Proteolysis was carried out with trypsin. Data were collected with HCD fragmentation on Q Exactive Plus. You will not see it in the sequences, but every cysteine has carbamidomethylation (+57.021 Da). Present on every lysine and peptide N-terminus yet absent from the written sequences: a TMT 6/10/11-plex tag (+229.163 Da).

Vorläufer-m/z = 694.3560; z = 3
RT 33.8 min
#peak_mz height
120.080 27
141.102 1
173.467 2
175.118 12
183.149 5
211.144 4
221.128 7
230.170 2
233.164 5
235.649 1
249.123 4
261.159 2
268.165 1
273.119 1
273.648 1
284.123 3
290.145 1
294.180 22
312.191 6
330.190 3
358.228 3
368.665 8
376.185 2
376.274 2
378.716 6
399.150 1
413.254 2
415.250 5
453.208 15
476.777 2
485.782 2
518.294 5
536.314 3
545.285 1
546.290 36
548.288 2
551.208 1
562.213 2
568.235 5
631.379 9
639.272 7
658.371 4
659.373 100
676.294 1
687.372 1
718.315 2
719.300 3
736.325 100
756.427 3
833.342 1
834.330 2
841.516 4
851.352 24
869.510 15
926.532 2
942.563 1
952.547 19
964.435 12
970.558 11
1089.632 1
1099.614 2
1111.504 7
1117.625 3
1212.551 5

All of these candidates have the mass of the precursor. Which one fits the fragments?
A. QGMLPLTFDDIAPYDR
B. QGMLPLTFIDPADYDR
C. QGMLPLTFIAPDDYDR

B - QGMLPLTFIDPADYDR. Matched b and y ions: 14 for A, 19 for B and 16 for C.

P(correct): 99%
Peak annotations:
- 175.118: y1
- 290.145: y2
- 453.208: y3
- 568.235: y4
- 639.272: y5
- 736.325: y6
- 368.665: y6²⁺
- 851.352: y7
- 964.435: y8
- 1111.504: y9
- 1212.551: y10
- 358.228: b1
- 415.250: b2
- 546.290: b3
- 659.373: b4
- 756.427: b5
- 869.510: b6
- 970.558: b7
- 1117.625: b8
- 273.119: y2-NH3
- 551.208: y4-NH3
- 718.315: y6-H2O
- 719.300: y6-NH3
- 833.342: y7-H2O
- 834.330: y7-NH3
- 952.547: b7-H2O
- 1099.614: b8-H2O
- 518.294: a3
- 631.379: a4
- 841.516: a6
- 942.563: a7
- 1089.632: a8
- 183.149: internal LP-CO
- 211.144: internal LP
- 221.128: internal TF-CO
- 233.164: internal FI-CO
- 249.123: internal TF
- 261.159: internal FI
- 284.123: internal DPA
- 294.180: internal PLT-H2O
- 312.191: internal PLT
- 376.185: internal FID
- 399.150: internal DPAD
- 562.213: internal PADYD
- 687.372: internal PLTFID
- 120.080: immonium F
- 230.170: tag ion